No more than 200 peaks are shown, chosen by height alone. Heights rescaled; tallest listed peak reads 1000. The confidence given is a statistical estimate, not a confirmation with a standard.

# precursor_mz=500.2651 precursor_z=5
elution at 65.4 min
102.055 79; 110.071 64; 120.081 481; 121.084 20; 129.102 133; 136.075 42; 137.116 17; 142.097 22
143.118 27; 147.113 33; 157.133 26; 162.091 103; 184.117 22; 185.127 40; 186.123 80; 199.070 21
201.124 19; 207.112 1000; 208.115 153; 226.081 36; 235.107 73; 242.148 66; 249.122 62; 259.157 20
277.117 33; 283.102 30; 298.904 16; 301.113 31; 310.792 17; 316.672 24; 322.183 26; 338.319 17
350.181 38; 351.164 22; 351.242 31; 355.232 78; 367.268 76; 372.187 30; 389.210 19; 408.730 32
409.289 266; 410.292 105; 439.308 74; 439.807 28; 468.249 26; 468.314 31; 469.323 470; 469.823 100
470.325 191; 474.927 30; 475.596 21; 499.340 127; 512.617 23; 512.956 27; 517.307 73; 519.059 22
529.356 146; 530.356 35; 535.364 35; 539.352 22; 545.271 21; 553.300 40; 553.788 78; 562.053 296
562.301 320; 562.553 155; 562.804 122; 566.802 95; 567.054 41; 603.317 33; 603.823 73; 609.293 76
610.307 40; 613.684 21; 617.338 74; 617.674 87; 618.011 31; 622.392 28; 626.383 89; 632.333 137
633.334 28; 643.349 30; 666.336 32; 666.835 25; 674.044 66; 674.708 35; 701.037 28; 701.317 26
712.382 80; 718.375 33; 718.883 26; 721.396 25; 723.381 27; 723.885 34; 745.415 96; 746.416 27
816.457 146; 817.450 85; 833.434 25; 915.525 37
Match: SFENGIGKELHEQLVALDKQNK
ID confidence: very strong, 99%
Other possibilities: none
Formula: C109H177N31O36 | Mass error: -3.3 ppm | Share of listed intensity explained: 40% | Cleavages seen: 13 of 21 | Observed mass: 2496.289 Da | Stretches of unproven order: S1-F2, E3-N4, G5-I6, G7-E9, E12-L14, Q20-N21
Peak assignments: 207.112 [a2]; 120.081 [imm(F)]; 208.115 [a2 M+1]; 816.457 [y7]; 632.333 [y5]; 129.102 [y1-H2O]; 745.415 [y6]; 617.674 [y16³⁺ M+1]; 102.055 [imm(E)]; 617.338 [y16³⁺]; 235.107 [b2]; 517.307 [y4]; 674.044 [y18³⁺]; 110.071 [imm(H)]; 915.525 [y8]; 147.113 [y1]; 408.730 [y7²⁺]; 301.113 [internal ENG]; 618.011 [y16³⁺ M+2]; 474.927 [y12³⁺]; 372.187 [y3-NH3]; 643.349 [y11²⁺]; 283.102 [internal ENG-H2O]; 633.334 [y5 M+1]; 512.956 [y13³⁺ M+1]; 746.416 [y6 M+1]; 316.672 [y5²⁺]; 512.617 [y13³⁺]; 121.084 [imm(F) M+1]; 259.157 [y4²⁺]; 389.210 [y3]

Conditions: Source species: Homo sapiens. Conditions of this sample: extract: whole proteome; method: triplex SILAC (light/medium/heavy), basic reversed-phase fractionation, Q Exactive; silac mix: light lenalidomide 1 uM, medium lenalidomide 10 uM, heavy DMSO; fraction: 14. Proteins were proteolysed with trypsin. The data were collected using HCD fragmentation.